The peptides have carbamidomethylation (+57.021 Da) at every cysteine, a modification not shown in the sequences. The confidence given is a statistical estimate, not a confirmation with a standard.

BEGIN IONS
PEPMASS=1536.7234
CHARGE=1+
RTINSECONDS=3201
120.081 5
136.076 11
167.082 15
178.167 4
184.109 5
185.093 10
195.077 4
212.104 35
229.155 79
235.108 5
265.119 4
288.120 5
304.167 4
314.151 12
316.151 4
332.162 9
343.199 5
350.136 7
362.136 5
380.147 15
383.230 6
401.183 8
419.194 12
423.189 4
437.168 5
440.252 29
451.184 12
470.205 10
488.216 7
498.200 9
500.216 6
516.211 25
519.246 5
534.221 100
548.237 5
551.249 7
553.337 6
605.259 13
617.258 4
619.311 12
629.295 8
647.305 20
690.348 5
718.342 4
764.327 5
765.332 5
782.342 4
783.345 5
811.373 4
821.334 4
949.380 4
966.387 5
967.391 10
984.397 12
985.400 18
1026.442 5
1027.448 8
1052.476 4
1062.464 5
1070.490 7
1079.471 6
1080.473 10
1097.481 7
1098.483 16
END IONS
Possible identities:
1. YTDAPSFSDIPNPI (firm, 99%)
Monoisotopic mass: 1535.7144 Da; Precursor error: +1.1 ppm; Observed mass: 1535.716 Da; Stretches of unproven order: Y1-T2, S6-F7, S8-D9, P13-I14
Explained peaks:
mz,ion
534.221,int. PSFSD
229.155,y2
440.252,y4
647.305,int. PSFSDI
380.147,b3
314.151,int. PSF-H2O
984.397,b9
419.194,int. PSFS
451.184,b4
136.076,imm(Y)
332.162,int. PSF
1097.481,b10
350.136,int. FSD
553.337,y5
1079.471,b10-H2O
120.081,imm(F)
343.199,y3
288.120,int. TDA
548.237,b5
966.387,b9-H2O
437.168,int. SFSD
764.327,b7-H2O
423.189,a4
265.119,b2
782.342,b7
316.151,int. SDI

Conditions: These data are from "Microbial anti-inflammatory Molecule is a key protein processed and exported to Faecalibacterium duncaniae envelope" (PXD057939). The sample was prepared from Faecalibacterium duncaniae. Sample details: strain: A2-165; medium: BHIS-GAC (brain heart infusion, yeast extract, glucose, acetate, cysteine); material: culture supernatant; extract: Oasis HLB solid-phase extraction, 10 kDa filtrate (peptides); time: 25 h (late stationary phase). The peptides went into the measurement without being digested by a protease. The fragmentation method was HCD, and the measurements were made on Orbitrap Fusion Lumos.